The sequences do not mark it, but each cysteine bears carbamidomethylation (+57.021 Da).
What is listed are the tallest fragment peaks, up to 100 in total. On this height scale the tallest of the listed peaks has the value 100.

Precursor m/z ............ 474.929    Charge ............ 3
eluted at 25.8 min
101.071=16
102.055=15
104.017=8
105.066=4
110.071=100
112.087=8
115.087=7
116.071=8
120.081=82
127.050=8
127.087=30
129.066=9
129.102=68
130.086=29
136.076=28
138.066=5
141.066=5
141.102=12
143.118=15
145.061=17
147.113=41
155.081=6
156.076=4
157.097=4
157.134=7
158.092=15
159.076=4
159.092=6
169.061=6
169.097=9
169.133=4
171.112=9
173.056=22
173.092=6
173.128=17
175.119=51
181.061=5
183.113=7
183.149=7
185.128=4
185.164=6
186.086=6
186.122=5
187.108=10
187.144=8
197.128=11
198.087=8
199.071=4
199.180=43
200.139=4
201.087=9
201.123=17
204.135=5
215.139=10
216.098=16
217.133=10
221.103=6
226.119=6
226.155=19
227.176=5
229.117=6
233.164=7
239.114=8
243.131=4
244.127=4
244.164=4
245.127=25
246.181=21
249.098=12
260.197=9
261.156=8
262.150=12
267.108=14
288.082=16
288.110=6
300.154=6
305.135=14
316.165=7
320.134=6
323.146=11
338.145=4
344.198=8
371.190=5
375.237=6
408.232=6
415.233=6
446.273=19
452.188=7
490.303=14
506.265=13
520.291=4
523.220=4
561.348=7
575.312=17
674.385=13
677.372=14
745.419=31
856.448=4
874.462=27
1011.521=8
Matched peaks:
- 101.071: imm. Q
- 102.055: imm. E
- 110.071: imm. H
- 112.087: imm. R-NH3
- 158.092: y1-NH3
- 175.119: y1
- 199.180: a2
- 227.176: b2
- 245.127: y2-NH3
- 262.150: y2
- 300.154: internal EAV
- 320.134: internal HEA-H2O
- 323.146: internal GQH
- 338.145: internal HEA
- 371.190: internal AVEA
- 375.237: y3
- 446.273: y4
- 452.188: internal GQHE
- 506.265: y9(2+)
- 575.312: y5
- 674.385: y6
- 745.419: y7
- 856.448: y8-H2O
- 874.462: y8
- 1011.521: y9
First choice: IIGQHEAVEAISR
Probability correct: 99%
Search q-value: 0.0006
Measured neutral mass: 1421.765 Da
Order not fixed by the main ion series: G3-Q4

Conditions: Digestion of the proteins employed trypsin. Fragmentation | HCD.